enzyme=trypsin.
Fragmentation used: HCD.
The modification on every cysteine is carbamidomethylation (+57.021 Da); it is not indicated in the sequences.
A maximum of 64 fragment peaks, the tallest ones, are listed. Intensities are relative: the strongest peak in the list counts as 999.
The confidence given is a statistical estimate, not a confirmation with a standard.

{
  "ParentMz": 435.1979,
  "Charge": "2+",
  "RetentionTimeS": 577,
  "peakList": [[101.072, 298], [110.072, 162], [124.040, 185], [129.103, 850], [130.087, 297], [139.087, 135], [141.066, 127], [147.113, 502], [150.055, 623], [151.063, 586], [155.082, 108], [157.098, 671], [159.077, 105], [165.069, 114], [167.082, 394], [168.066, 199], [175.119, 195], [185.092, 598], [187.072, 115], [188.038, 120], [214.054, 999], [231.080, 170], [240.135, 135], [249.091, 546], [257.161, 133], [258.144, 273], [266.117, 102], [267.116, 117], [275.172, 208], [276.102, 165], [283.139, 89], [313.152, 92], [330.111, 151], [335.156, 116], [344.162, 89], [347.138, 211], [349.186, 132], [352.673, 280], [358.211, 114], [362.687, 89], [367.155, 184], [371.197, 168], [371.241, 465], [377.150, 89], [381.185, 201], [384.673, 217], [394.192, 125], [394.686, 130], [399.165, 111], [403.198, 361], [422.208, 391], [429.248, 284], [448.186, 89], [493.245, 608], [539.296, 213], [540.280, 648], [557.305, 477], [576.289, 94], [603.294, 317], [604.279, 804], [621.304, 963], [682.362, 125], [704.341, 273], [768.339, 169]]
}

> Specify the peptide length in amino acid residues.
7 residues long.

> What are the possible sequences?
TM(ox)QAM(ox)QK (confidence 0.99)

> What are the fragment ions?
101.072 Q immonium
129.103 y1-H2O+
130.087 y1-NH3+
147.113 y1+
185.092 b2-CH4SO+
231.080 b2-H2O+
249.091 b2+
257.161 y2-H2O+
258.144 y2-NH3+
275.172 y2+
313.152 b3-CH4SO+
347.138 M(ox)QA internal
352.673 y6-CH4SO++
358.211 y3-CH4SO+
377.150 b3+
384.673 y6++
403.198 parent-CH4SO++
422.208 y3+
429.248 y4-CH4SO+
448.186 b4+
493.245 y4+
557.305 y5-CH4SO+
604.279 y5-NH3+
621.304 y5+
704.341 y6-CH4SO+
768.339 y6+

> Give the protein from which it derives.
Alpha-actinin-2 (ACTN2, P35609), residues 312 to 318.

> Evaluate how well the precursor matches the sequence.
We calculate m/z 435.1964, so the error is +3.4 ppm.